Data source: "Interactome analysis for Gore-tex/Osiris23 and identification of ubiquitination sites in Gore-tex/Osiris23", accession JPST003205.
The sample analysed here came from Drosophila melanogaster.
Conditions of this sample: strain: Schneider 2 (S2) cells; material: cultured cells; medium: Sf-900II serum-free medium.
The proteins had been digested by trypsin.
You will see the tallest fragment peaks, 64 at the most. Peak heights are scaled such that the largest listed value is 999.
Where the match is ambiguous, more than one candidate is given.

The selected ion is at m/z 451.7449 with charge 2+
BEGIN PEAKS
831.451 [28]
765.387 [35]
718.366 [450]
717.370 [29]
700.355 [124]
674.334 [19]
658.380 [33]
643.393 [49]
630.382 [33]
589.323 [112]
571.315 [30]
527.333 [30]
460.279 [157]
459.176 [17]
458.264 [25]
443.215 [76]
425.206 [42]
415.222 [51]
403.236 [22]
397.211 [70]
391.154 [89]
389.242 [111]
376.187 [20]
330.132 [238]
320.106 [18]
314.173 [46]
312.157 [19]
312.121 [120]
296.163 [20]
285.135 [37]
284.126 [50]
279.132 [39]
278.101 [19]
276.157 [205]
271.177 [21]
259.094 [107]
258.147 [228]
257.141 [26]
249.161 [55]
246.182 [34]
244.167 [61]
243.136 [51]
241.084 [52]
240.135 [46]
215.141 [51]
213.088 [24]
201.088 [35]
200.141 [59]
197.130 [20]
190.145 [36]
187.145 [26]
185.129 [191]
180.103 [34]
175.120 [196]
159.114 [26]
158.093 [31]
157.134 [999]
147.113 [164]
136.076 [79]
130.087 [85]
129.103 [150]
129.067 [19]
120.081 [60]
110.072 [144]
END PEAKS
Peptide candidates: {"AIEEAIEK": 0.99}
Modified residues: none | Formula: C39H67N9O15 | Theoretical neutral mass: 901.4757 Da | Error: -0.5 ppm | Bonds covered: 7 of 7 | Taxon: Drosophila melanogaster
Matched peaks:
147.113	y1+
276.157	y2+
389.242	y3+
460.279	y4+
589.323	y5+
718.366	y6+
831.451	y7+
185.129	b2+
314.173	b3+
443.215	b4+
129.103	y1-H2O+
130.087	y1-NH3+
258.147	y2-H2O+
571.315	y5-H2O+
700.355	y6-H2O+
296.163	b3-H2O+
425.206	b4-H2O+
157.134	a2+
415.222	a4+
201.088	int. EA
215.141	int. IE-CO
241.084	int. EE-H2O
243.136	int. IE
259.094	int. EE
312.121	int. EEA-H2O
330.132	int. EEA